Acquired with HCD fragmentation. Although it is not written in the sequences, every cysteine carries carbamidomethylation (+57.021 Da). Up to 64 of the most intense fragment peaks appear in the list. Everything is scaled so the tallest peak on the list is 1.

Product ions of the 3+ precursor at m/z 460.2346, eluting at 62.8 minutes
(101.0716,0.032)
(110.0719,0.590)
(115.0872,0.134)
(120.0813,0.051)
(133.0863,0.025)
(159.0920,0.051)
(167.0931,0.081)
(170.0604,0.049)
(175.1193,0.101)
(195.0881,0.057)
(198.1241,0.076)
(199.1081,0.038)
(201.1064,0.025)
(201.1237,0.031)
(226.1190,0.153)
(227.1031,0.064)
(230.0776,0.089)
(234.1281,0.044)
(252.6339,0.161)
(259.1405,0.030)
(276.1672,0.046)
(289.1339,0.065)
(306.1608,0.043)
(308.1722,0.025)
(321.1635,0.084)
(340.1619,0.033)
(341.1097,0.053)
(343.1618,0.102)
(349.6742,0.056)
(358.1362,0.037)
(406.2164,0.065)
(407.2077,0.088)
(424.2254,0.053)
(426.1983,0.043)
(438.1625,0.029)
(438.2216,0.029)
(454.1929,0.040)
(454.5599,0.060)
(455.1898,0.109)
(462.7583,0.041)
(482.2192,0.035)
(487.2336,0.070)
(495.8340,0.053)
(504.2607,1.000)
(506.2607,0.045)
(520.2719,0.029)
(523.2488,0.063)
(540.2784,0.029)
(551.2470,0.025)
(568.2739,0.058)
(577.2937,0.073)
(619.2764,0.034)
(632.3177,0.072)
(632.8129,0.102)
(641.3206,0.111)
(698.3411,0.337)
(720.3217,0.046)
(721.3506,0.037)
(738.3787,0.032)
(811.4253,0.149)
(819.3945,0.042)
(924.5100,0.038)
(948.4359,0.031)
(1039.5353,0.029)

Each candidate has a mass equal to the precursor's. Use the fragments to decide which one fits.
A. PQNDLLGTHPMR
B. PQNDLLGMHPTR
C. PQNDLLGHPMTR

Candidate C.

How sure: secure
Ions assigned: 101.0716 -> imm. Q, 110.0719 -> imm. H, 167.0931 -> internal-GH-CO, 175.1193 -> y1, 195.0881 -> internal-GH, 198.1241 -> a2, 226.1190 -> b2, 230.0776 -> internal-ND, 252.6339 -> y4++, 259.1405 -> y2-NH3, 276.1672 -> y2, 308.1722 -> internal-LGH, 321.1635 -> y5++, 340.1619 -> b3, 343.1618 -> internal-NDL, 349.6742 -> y6++, 358.1362 -> internal-QND, 406.2164 -> y7++, 407.2077 -> y3, 438.1625 -> b4-NH3, 438.2216 -> b8++, 454.5599 -> parent-NH3+++, 455.1898 -> b4, 462.7583 -> y8++, 487.2336 -> y4-NH3, 504.2607 -> y4, 520.2719 -> y9++, 540.2784 -> a5, 551.2470 -> b5-NH3, 568.2739 -> b5, 577.2937 -> y10++, 632.3177 -> y11-H2O++, 632.8129 -> y11-NH3++, 641.3206 -> y5, 698.3411 -> y6, 721.3506 -> b7-NH3, 738.3787 -> b7, 811.4253 -> y7, 924.5100 -> y8, 1039.5353 -> y9